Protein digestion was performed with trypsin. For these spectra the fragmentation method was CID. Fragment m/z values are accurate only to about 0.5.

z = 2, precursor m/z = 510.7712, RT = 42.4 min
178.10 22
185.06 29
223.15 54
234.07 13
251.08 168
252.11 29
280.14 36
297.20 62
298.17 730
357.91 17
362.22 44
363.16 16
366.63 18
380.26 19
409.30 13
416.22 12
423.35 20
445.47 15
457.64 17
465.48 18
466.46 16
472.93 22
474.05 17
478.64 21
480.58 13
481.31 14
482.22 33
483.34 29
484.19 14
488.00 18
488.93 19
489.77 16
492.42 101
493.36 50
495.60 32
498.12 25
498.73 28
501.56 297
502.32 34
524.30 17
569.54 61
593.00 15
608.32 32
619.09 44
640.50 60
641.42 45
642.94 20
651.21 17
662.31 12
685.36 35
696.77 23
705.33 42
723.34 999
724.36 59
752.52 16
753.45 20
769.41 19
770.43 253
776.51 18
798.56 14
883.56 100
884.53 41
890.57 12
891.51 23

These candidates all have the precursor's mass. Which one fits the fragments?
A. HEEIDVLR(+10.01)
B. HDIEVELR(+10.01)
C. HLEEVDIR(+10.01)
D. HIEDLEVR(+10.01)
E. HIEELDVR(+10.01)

C, HLEEVDIR(+10.01).

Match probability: 0.99
Fragment annotation:
723.34  b6
298.17  y2
501.56  parent-H2O²⁺
770.43  y6
251.08  b2
883.56  y7
724.36  b6 isotope
223.15  a2
362.22  b3-H2O
705.33  b6-H2O
884.53  y7 isotope
280.14  y2-H2O
608.32  b5
185.06  y1
753.45  y6-NH3